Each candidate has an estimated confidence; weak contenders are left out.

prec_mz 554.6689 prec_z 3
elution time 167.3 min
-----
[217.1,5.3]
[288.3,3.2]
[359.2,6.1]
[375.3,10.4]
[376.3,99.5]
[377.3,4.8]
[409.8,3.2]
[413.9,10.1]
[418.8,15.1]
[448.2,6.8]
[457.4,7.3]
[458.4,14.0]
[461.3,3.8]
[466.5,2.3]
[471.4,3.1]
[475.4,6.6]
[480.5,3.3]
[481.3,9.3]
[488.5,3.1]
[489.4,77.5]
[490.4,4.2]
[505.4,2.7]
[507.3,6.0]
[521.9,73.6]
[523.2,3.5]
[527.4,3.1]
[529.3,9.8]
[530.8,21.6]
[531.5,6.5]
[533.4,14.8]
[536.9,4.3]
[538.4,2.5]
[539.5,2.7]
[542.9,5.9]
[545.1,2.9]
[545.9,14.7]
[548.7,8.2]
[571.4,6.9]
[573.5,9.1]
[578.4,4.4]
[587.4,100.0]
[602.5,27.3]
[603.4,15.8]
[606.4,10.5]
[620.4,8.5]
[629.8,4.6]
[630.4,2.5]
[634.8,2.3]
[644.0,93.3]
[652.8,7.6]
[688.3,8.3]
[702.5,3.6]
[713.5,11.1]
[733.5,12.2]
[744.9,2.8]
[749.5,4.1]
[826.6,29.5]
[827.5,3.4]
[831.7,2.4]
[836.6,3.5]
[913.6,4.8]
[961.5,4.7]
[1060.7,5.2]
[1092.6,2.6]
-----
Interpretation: (tmt)-SIDPALSM(ox)LIK(tmt)
Confidence in the match: 99%
Other contenders: n/a
Mods: a TMT 6/10/11-plex tag on the N-terminus, oxidation on M8 and a TMT 6/10/11-plex tag on K11; Calculated monoisotopic mass: 1660.9839 Da; Matched intensity: 72%; Observed mass: 1660.985 Da
Labelled peaks: y1 (376.3); y2 (489.4); y3 (602.5); y4 (749.5); y4(2+) (375.3); y5 (836.6); y5(2+) (418.8); y6(2+) (475.4); b5 (713.5); b6 (826.6); b6(2+) (413.9); b7 (913.6); b7(2+) (457.4); b8 (1060.7); b8(2+) (530.8); b9(2+) (587.4); b10(2+) (644.0); y2-H2O (471.4); b3-H2O (527.4); b8-H2O(2+) (521.9); b9-H2O(2+) (578.4); parent-H2O(3+) (548.7); y1 M+1 (377.3); y2 M+1 (490.4); b6 M+1 (827.5)

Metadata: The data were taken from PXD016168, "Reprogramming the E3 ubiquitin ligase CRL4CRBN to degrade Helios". The sample is from Homo sapiens. Sample conditions: run type: fraction series; strain: Jurkat; material: cells; health: T-cell acute lymphoblastic leukemia cell line; time: 4 hours; tmt channels: vehicle (DMSO) x3, ALV1 1 µM, ALV2 1 µM; fraction: 12. Protease for the digest: trypsin. The instrument in this experiment was Orbitrap Fusion Lumos; ions were fragmented by CID. Fragment masses are of low resolution, good to about 0.5 m/z.